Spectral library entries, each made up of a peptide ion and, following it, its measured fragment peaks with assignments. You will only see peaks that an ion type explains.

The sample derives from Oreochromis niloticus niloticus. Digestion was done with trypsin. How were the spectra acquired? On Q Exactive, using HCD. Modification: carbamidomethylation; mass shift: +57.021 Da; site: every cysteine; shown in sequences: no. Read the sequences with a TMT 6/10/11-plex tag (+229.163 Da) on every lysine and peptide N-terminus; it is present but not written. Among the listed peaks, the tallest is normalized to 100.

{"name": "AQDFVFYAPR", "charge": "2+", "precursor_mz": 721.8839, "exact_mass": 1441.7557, "MZ": [101.072, 120.081, 136.076, 175.119, 230.171, 255.146, 272.172, 273.213, 301.208, 544.295, 691.364, 790.431, 899.480, 937.501], "RelativeIntensity": [34, 46, 35, 36, 100, 32, 13, 11, 17, 31, 15, 22, 19, 20], "label": ["immonium Q", "immonium F", "immonium Y", "y_1", "whole tag", "y_2-NH3", "y_2", "a_1", "b_1", "b_3", "b_4", "b_5", "y_7", "b_6"]}
Assignment confidence: firm

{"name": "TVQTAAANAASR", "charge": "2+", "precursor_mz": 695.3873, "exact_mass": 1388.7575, "MZ": [112.087, 158.093, 175.119, 230.171, 245.125, 303.224, 331.219, 402.292, 430.287, 558.348, 589.309, 659.394, 686.383, 730.426, 731.380, 801.470, 832.423, 872.507, 960.488, 1059.556], "RelativeIntensity": [10, 15, 37, 100, 14, 13, 47, 7, 21, 17, 7, 12, 22, 12, 10, 13, 14, 11, 19, 21], "label": ["immonium R-NH3", "y_1-NH3", "y_1", "whole tag", "y_2-NH3", "a_1", "b_1", "a_2", "b_2", "b_3", "y_6", "b_4", "precursor-H2O^2+", "b_5", "y_8", "b_6", "y_9", "b_7", "y_10", "y_11"]}
Assignment confidence: firm

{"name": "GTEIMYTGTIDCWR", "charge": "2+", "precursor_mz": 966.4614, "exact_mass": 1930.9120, "MZ": [133.043, 136.076, 158.092, 159.091, 175.119, 230.170, 259.197, 276.065, 287.192, 344.171, 360.244, 361.198, 388.239, 489.287, 504.202, 517.282, 521.229, 602.371, 630.366, 761.406, 907.406, 924.469, 957.454, 1008.454, 1025.518, 1171.519, 1183.582, 1302.557, 1411.698, 1415.643], "RelativeIntensity": [9, 13, 14, 29, 60, 72, 10, 8, 24, 18, 14, 12, 23, 23, 13, 86, 100, 21, 44, 45, 14, 24, 10, 13, 12, 15, 8, 23, 21, 14], "label": ["immonium C(cam)", "immonium Y", "y_1-NH3", "immonium W", "y_1", "whole tag", "a_1", "int(DC)", "b_1", "y_2-NH3", "a_2", "y_2", "b_2", "a_3", "y_3-NH3", "b_3", "y_3", "a_4", "b_4", "b_5", "y_7", "b_6", "precursor-H2O^2+", "y_8", "b_7", "y_9", "b_9", "y_10", "b_11", "y_11"]}
Assignment confidence: firm

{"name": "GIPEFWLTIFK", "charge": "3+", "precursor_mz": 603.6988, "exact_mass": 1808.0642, "MZ": [120.081, 159.092, 187.144, 197.128, 215.139, 227.102, 230.170, 287.191, 334.155, 372.280, 376.275, 400.275, 523.344, 598.376, 626.371, 636.428, 737.476, 745.444, 773.439, 850.560, 931.525, 959.517, 1155.637], "RelativeIntensity": [47, 100, 13, 5, 6, 3, 23, 7, 3, 11, 33, 34, 61, 4, 35, 13, 19, 11, 47, 3, 5, 10, 3], "label": ["immonium F", "immonium W", "int(LT-CO)", "int(LT-H2O)", "int(LT)", "int(PE)", "whole tag", "b_1", "int(FW)", "a_2", "y_1", "b_2", "y_2", "a_4", "b_4", "y_3", "y_4", "a_5", "b_5", "y_5", "a_6", "b_6", "b_8-H2O"]}
Assignment confidence: good

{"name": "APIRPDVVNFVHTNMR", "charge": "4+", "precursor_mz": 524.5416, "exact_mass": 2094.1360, "MZ": [110.071, 112.087, 120.081, 175.119, 213.087, 230.170, 239.113, 273.212, 301.207, 320.652, 329.658, 334.225, 420.202, 440.266, 489.800, 521.250, 539.334, 596.356, 640.298, 658.309, 669.890, 719.422, 757.376, 1191.703], "RelativeIntensity": [77, 4, 100, 12, 4, 22, 4, 5, 13, 10, 8, 6, 6, 34, 16, 24, 13, 49, 6, 33, 14, 5, 5, 4], "label": ["immonium H", "immonium R-NH3", "immonium F", "y_1", "int(PD)", "whole tag", "int(HT)", "a_1", "b_1", "y_5-H2O^2+", "y_5^2+", "b_4^2+", "y_3", "b_6^2+", "b_7^2+", "y_4", "b_8^2+", "b_9^2+", "y_5-H2O", "y_5", "b_10^2+", "b_11^2+", "y_6", "b_9"]}
Assignment confidence: firm